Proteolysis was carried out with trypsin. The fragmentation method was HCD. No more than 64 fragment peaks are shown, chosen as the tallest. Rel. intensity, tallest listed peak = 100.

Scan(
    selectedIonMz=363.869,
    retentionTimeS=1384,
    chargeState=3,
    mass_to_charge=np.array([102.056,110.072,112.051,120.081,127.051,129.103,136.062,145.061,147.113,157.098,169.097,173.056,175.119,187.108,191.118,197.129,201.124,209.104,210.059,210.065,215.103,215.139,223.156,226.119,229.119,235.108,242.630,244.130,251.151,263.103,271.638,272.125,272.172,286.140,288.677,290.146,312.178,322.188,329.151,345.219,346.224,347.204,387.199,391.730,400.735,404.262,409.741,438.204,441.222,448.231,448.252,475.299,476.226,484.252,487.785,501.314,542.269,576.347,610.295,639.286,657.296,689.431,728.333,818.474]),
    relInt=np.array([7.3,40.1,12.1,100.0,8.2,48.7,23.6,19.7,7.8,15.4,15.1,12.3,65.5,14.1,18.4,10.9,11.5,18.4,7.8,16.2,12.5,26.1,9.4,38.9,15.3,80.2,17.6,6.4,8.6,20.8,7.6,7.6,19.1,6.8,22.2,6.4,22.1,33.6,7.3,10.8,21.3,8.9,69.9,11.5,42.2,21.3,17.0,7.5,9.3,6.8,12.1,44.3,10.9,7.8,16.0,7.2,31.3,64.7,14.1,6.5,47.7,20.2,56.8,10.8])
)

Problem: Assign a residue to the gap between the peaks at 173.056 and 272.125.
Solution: The difference is 99.069, which corresponds to valine (V), residue mass 99.068.

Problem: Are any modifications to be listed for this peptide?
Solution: Yes, it is modified: deamidation on N1.

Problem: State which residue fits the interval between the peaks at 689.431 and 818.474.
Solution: The residue matching the gap of 129.043 is glutamate (E), residue mass 129.043.

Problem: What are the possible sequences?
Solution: {"N[Deamidated]GVELTATRK": 0.99}

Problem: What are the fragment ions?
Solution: imm. E at 102.06 | y1-H2O at 129.10 | a2 at 145.06 | y1 at 147.11 | b2 at 173.06 | a3 at 244.13 | b3 at 272.13 | int(GVE) at 286.14 | y5++ at 288.68 | y6++ at 345.22 | y7-H2O++ at 400.74 | y3 at 404.26 | y7++ at 409.74 | y4 at 475.30 | y9++ at 487.79 | y5 at 576.35 | y6 at 689.43 | y7 at 818.47